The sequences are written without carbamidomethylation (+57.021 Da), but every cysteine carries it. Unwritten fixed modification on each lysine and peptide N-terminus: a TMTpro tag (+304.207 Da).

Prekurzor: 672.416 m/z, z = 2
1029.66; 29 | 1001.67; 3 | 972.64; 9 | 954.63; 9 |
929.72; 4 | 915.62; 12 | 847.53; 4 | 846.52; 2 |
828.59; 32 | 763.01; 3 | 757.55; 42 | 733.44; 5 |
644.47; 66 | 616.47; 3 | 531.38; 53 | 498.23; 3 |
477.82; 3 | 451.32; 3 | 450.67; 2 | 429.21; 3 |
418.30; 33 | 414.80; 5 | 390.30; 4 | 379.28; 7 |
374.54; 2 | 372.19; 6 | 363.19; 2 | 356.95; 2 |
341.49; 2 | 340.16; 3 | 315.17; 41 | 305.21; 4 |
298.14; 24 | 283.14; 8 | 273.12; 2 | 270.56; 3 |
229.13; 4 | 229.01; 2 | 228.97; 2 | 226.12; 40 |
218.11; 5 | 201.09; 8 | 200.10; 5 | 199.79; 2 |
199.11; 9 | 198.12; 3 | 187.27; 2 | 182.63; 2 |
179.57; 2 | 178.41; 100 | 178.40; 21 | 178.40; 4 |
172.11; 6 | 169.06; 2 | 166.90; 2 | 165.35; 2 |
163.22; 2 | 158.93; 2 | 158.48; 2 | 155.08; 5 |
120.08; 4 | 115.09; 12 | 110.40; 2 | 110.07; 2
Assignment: LIILASGGPQA (firm, 99%)
Mods: only the fixed ones; Share of listed intensity explained: 66%; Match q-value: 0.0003; From protein: Catenin beta-1 (CTNNB1, P35222); Protein's organism: Homo sapiens; Neutral mass: 1342.817 Da; Cleavage: one end was not made by the enzyme; Residues whose order the peaks leave open: Q10-A11
Peak annotations:
218.11	y2 +QA
315.17	y3 +P
372.19	y4 +G
429.21	y5 +G
418.30	b1 +L
531.38	b2 +I
644.47	b3 +I
757.55	b4 +L
828.59	b5 +A
915.62	b6 +S
972.64	b7 +G
1029.66	b8 +G
200.10	y2-H2O
201.09	y2-NH3
298.14	y3-NH3
498.23	y6-H2O
954.63	b7-H2O
390.30	a1
616.47	a3
1001.67	a8
155.08	int. GP
198.12	int. PQ-CO
226.12	int. PQ
273.12	int. ASGG
283.14	int. GPQ
340.16	int. GGPQ
305.21	intact tag

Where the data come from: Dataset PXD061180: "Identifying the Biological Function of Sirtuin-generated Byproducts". Source species: Homo sapiens. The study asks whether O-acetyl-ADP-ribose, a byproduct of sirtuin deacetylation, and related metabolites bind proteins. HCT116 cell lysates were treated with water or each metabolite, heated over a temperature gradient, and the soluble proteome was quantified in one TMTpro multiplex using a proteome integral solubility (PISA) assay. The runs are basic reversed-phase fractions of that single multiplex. Enzymatic digestion was performed using trypsin. The instrument was Orbitrap Fusion Lumos, and the fragmentation method was HCD.